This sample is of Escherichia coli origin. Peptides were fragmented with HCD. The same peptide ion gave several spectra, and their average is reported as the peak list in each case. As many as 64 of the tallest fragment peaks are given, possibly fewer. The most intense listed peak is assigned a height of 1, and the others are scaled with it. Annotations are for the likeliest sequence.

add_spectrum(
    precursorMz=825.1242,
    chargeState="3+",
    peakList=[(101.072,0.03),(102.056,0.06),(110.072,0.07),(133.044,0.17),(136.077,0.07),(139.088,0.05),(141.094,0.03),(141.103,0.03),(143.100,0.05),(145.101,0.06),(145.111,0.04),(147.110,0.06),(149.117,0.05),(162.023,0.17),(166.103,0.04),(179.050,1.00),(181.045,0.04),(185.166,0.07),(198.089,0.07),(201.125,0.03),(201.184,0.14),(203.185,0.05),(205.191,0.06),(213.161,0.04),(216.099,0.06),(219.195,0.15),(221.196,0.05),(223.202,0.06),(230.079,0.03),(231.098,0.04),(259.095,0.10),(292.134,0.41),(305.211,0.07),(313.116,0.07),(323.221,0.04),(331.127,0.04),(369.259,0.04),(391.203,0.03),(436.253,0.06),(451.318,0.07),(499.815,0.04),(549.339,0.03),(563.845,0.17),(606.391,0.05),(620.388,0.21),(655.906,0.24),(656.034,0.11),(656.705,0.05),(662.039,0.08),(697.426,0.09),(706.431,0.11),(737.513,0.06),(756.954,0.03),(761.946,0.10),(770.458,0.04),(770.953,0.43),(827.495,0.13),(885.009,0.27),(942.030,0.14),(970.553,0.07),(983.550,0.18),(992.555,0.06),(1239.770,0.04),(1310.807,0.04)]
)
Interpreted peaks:
y1	179.050
y2	292.134
y3	391.203
b1	737.513
b1²⁺	369.259
b3²⁺	499.815
b4²⁺	563.845
b5	1239.770
b5²⁺	620.388
b6	1310.807
b6²⁺	655.906
b7²⁺	706.431
b8²⁺	770.953
b9²⁺	827.495
b10²⁺	885.009
b11²⁺	942.030
b12²⁺	992.555
b7-H2O²⁺	697.426
b8-H2O²⁺	761.946
b12-H2O²⁺	983.550
internal VL-CO	185.166
internal NT-H2O	198.089
internal TV	201.125
internal VL	213.161
internal NT	216.099
internal DN	230.079
internal TE	231.098
internal DNT-H2O	313.116
internal DNT	331.127
immonium Q	101.072
immonium E	102.056
immonium C(cam)	133.044
whole tag	305.211
Putative peptide: (+304.21)-K(+304.21)FNQLATEIDNTVVLC(+57.02), confident
PTMs: an iTRAQ 8-plex tag on the N-terminus, an iTRAQ 8-plex tag on K1 and carbamidomethylation on C16 | Molecular formula: C95[13C]14H181N27[15N]2O33S | Cleavages seen: 14 of 15